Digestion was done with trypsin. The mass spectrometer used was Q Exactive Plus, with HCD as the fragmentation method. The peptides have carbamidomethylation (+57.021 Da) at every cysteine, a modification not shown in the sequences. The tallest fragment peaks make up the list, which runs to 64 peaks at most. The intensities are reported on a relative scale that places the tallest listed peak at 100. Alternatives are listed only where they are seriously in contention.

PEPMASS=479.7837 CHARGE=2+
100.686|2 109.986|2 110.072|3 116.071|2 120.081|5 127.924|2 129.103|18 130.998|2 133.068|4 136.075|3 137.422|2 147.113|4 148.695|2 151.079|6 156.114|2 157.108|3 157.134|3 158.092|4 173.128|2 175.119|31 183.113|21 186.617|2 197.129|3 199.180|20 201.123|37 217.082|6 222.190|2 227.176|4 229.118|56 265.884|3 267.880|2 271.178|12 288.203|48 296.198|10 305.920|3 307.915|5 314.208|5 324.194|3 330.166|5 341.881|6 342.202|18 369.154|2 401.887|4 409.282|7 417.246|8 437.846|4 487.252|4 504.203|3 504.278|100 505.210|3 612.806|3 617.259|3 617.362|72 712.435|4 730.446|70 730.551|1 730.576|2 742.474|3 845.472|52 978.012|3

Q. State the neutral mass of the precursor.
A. The calculation (m/z − 1.00728) × 2 returns 957.553 Da.

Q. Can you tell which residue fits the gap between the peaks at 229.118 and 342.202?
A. The two peaks differ by 113.084; this matches leucine or isoleucine (L/I), residue mass 113.084.

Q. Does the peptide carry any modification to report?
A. None.

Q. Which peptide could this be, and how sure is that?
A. LDLISELR (confidence 99%)

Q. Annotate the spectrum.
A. y1 +R (175.119), y2 +L (288.203), y3 +E (417.246), y4 +S (504.278), y5 +I (617.362), y6 +L (730.446), y7 +D (845.472), b2 +LD (229.118), b3 +L (342.202), y1-H2O (157.108), y1-NH3 (158.092), y2-NH3 (271.178), y4-NH3 (487.252), y6-H2O (712.435), b3-H2O (324.194), a2 (201.123), a3 (314.208), int(LI-CO) (199.180), int(SE) (217.082), int(LI) (227.176), int(ISE) (330.166)

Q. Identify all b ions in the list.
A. b2 and b3.

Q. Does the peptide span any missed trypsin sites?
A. There are none.